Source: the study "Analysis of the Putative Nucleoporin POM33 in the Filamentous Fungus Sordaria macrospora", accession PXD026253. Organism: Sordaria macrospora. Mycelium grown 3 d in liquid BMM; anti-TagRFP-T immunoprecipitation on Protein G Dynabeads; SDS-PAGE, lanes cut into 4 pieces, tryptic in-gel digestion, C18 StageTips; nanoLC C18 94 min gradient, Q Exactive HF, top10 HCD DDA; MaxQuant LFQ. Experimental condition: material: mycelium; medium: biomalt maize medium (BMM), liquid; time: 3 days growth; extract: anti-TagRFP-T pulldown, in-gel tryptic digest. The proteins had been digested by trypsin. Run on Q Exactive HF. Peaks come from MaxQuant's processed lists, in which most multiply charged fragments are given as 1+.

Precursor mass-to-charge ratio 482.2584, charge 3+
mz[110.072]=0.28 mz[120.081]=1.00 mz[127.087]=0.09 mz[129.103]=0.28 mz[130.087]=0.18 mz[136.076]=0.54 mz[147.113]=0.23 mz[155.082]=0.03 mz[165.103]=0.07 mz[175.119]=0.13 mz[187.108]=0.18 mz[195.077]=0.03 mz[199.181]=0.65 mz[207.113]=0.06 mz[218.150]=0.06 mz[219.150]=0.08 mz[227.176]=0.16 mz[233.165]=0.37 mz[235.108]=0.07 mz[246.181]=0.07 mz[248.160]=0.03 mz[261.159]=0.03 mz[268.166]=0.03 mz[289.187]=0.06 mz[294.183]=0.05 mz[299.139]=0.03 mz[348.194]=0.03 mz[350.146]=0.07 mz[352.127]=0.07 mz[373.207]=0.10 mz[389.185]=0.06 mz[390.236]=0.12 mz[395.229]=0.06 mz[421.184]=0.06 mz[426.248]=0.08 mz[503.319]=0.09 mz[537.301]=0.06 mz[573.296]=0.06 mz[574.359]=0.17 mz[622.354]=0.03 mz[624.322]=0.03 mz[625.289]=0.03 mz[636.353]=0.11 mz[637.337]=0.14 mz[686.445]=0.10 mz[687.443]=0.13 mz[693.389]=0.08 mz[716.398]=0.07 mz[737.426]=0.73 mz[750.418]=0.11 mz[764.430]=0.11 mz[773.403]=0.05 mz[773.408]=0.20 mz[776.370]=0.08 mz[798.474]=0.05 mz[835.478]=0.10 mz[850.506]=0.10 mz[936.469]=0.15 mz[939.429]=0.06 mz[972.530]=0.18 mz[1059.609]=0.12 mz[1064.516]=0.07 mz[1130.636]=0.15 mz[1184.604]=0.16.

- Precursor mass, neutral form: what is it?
  1443.753 Da; that is (m/z − 1.00728) times 3.

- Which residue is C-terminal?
  K (lysine).

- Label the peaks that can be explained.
  imm H (110.072); imm F (120.081); y1-H2O (129.103); y1-NH3 (130.087); imm Y (136.076); y1 (147.113); a2 (233.165); y2 (246.181); b2 (261.159); internal PDH (350.146); internal PDHA (421.184); y5 (537.301); y7 (693.389); y8 (764.430); y9 (835.478); y10 (972.530); y12 (1184.604)

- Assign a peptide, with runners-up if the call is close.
  LFPDHAAGVGAYVK, probability 0.99

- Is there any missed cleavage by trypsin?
  Count: 0.

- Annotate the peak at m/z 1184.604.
  Identity of m/z 1184.604: y12 - the last 12 residues (PDHAAGVGAYVK), charge 1+.

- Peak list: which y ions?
  y1, y2, y5, y7, y8, y9, y10 and y12.

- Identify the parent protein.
  Reverse transcriptase domain-containing protein (SMACR_06591, A0A8S8ZYK5), residues 674 to 687.